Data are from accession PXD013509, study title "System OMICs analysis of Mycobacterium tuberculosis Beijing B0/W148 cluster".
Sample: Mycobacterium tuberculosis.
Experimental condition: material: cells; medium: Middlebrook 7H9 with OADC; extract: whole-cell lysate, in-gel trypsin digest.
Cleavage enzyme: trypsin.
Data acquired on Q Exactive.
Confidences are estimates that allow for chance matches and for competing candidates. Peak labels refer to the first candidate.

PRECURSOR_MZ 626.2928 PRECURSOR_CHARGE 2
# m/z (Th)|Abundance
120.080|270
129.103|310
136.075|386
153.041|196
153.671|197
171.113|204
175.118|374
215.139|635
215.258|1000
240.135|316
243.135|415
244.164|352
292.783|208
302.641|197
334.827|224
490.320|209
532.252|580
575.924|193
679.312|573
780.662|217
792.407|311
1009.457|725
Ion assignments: y1+ +R at 175.118, y5+ at 532.252, y6+ +F at 679.312, y7+ +L at 792.407, y9+ +GC(cam) at 1009.457, b2+ +IE at 243.135, a2+ at 215.139, F immonium at 120.080
Potential peptides:
1. IEGC(cam)LFGNGER (0.99)
Modifications: carbamidomethylation on C4
Monoisotopic mass: 1250.5714 Da
Precursor mass error: -0.3 ppm
Cleavages seen: 5 of 10
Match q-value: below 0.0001
Source protein: 2-isopropylmalate synthase (leuA, P9WQB3)